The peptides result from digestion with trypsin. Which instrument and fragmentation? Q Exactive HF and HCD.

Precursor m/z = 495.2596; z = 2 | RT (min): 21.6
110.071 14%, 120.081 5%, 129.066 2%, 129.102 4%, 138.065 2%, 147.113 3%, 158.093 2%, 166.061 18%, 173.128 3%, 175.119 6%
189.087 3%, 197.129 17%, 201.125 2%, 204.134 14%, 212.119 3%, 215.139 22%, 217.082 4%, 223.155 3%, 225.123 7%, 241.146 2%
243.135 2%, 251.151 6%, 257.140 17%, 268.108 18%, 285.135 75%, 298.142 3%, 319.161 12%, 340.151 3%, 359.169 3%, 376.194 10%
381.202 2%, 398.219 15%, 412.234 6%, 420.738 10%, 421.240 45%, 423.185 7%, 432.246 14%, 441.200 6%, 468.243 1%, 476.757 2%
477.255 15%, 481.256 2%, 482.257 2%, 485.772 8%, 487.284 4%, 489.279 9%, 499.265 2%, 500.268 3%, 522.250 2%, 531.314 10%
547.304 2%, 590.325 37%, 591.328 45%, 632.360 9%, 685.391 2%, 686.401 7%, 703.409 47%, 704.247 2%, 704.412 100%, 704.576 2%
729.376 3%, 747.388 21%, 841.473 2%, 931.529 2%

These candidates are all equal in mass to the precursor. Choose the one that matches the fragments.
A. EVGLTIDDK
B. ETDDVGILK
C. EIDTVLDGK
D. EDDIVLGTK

The answer is C, EIDTVLDGK.

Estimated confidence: confident
Matched peaks:
- y1+, 147.11
- y2+, 204.13
- y3+, 319.16
- y4+, 432.25
- y5+, 531.31
- y6+, 632.36
- y7+, 747.39
- b2+, 243.14
- y1-H2O+, 129.10
- y7-H2O+, 729.38
- b2-H2O+, 225.12
- b3-H2O+, 340.15
- b4-H2O+, 441.20
- a2+, 215.14
Likely interfering peptide: FHLTIGGSR (2+, m/z 494.27): y1+ 175.12, b2+ 285.14, y4+ 376.19, b3+ 398.22, y5+ 489.28, b4+ 499.27, y6+ 590.33, y7+ 703.41